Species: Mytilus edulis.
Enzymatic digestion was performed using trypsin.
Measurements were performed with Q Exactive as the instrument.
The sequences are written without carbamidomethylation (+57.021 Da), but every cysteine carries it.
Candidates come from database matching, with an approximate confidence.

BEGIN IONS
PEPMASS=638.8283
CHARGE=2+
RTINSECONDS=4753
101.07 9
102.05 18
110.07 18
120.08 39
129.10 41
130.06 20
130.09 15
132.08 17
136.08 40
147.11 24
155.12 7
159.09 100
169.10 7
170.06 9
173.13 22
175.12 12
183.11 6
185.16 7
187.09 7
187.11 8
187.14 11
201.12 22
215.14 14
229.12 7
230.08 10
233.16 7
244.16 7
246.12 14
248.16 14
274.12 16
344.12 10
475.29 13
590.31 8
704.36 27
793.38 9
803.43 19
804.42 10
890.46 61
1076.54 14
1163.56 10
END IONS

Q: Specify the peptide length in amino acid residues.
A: 11 residues long.

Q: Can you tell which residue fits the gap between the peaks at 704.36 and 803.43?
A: The two peaks differ by 99.07; this matches valine (V), residue mass 99.07.

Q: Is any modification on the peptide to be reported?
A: No, nothing to report.

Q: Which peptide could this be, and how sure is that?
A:
#1 LSWSVNDNITK - very strong

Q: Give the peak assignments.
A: y(1)-H2O (129.10); y(1)-NH3 (130.09); y(1) (147.11); Imm-W (159.09); int SV-H2O (169.10); a(2) (173.13); b(2)-H2O (183.11); int SV (187.11); int IT-CO (187.14); b(2) (201.12); int IT (215.14); int ND (230.08); int SW-CO (246.12); y(2) (248.16); int SW (274.12); int NDN (344.12); y(4) (475.29); y(5) (590.31); y(6) (704.36); y(7) (803.43); y(8) (890.46); y(9) (1076.54); y(10) (1163.56)

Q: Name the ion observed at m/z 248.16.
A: m/z 248.16 is assigned as y(2), that is, the last 2 residues (TK), charge 1+.

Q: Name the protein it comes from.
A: TROVE2 (MEDL_36844, A0A8S3SZ51), residues 278 to 288.